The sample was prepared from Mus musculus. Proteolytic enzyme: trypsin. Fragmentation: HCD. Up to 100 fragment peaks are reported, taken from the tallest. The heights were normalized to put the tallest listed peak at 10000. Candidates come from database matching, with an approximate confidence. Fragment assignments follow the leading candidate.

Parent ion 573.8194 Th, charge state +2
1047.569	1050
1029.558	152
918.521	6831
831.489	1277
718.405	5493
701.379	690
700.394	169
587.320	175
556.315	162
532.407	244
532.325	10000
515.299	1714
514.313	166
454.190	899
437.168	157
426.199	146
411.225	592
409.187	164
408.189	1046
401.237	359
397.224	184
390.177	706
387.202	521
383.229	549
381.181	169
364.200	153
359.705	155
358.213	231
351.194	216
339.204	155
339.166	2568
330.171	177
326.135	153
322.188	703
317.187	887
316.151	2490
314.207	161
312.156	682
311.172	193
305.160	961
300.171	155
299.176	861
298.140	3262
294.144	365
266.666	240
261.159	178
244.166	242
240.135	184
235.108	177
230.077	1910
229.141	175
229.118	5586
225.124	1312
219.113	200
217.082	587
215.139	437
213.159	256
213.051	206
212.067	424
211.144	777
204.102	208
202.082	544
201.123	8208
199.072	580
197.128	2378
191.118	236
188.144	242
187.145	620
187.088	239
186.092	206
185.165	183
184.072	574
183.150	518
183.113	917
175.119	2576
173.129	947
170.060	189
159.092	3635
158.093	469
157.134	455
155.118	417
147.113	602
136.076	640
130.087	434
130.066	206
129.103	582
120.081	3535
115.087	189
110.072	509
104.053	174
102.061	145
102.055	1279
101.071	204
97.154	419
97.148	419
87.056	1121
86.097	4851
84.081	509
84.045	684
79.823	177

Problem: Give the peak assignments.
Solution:
- 84.045: imm. E-H2O
- 86.097: imm. L/I
- 102.055: imm. E
- 120.081: imm. F
- 158.093: y1-NH3
- 159.092: imm. W
- 175.119: y1
- 183.150: internal-PI-CO
- 199.072: internal-ES-H2O
- 201.123: a2
- 211.144: internal-PI
- 217.082: internal-ES
- 229.118: b2
- 261.159: internal-IF
- 266.666: y4 2+
- 298.140: b3-H2O
- 300.171: internal-LW
- 305.160: y2-NH3
- 316.151: b3
- 322.188: y2
- 351.194: y5-NH3 2+
- 358.213: internal-PIF
- 359.705: y5 2+
- 387.202: internal-SLW
- 397.224: internal-LWP
- 411.225: b4-H2O
- 514.313: y4-H2O
- 515.299: y4-NH3
- 532.325: y4
- 701.379: y5-NH3
- 718.405: y5
- 831.489: y6
- 918.521: y7
- 1029.558: y8-H2O
- 1047.569: y8

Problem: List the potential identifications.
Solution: {"VESLWPIFR": "secure, 99%"}

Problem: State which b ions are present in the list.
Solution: b2 and b3.

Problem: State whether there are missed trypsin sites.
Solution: Count: 0.

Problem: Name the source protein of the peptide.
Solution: Protein BUD31 homolog (Bud31, Q6PGH1), residues 43 to 51.